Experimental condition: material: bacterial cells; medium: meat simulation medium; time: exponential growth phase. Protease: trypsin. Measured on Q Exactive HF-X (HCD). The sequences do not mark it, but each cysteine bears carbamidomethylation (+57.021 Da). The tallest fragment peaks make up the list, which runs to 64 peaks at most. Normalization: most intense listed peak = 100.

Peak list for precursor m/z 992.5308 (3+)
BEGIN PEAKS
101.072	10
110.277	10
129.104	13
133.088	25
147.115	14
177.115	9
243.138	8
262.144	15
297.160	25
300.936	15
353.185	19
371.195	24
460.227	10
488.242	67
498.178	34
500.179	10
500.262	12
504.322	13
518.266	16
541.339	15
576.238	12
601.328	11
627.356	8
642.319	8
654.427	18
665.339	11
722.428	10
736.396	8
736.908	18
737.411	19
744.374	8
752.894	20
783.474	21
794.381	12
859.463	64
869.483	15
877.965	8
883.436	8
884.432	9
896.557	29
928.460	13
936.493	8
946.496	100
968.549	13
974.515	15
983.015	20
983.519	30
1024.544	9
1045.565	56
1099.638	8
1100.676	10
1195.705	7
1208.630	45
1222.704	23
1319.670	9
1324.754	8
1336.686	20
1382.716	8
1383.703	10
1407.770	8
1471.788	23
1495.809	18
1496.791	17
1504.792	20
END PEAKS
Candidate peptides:
1. AKDLLLEIGLEEM(ox)PAQYVSPSSEQLAK 0.99
Monoisotopic mass: 2974.5209 Da
Mass error: +16.7 ppm
Intensity explained: 50%
Cleavages seen: 13 of 26
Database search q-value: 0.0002
Protein match: Glycine--tRNA ligase beta subunit (glyS, A0AAW8RCC2)
Position in protein: 2-28
Species: Carnobacterium divergens
Observed mass: 2974.571 Da
Order not shown by the fragments: A1-L5, G9-E11, P14-A15, P20-A26
Identified fragments:
101.072,Q immonium
129.104,y1-H2O
147.115,y1
243.138,internal-LE
297.160,b3-H2O
353.185,internal-EQL-H2O
371.195,internal-EQL
460.227,internal-PAQY
541.339,b5
642.319,internal-PSSEQL
654.427,b6
736.396,b13^2+
752.894,y14^2+
783.474,b7
859.463,y8
896.557,b8
946.496,y9
1045.565,y10
1195.705,b11
1208.630,y11
1319.670,y12-NH3
1324.754,b12
1336.686,y12
1471.788,b13
1504.792,y14